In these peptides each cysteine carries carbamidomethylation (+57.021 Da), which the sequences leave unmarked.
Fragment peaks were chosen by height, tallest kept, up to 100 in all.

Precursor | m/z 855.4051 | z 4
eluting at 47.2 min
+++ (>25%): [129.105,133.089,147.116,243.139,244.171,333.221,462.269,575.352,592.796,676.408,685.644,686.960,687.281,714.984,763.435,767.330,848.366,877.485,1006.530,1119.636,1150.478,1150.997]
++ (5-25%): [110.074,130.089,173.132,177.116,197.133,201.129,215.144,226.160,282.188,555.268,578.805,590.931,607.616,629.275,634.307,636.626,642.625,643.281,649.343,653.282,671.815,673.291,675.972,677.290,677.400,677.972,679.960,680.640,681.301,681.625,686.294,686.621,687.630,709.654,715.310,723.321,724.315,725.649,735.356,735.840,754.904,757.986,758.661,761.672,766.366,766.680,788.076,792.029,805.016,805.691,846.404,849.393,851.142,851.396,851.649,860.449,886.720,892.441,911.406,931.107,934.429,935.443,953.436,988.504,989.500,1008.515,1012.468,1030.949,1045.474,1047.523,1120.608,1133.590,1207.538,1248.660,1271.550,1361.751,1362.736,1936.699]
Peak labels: 767.330: b20 3+, 686.960: b18 3+ isotope, 1150.478: b20 2+, 147.116: y1, 110.074: immonium H, 851.649: precursor-NH3 4+ 2nd isotope, 686.621: b18 3+, 851.396: precursor-NH3 4+ isotope, 989.500: y9-H2O isotope, 851.142: precursor-NH3 4+, 988.504: y9-H2O, 724.315: b19 3+, 805.016: b21 3+, 1271.550: b22 2+
Proposed sequence: GGGPVEHYHLHLSSCHECLELENSTIESVK
Certainty: 0.60

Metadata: The sample originates from Homo sapiens. Proteins were digested with trypsin. Peptide fragmentation: HCD.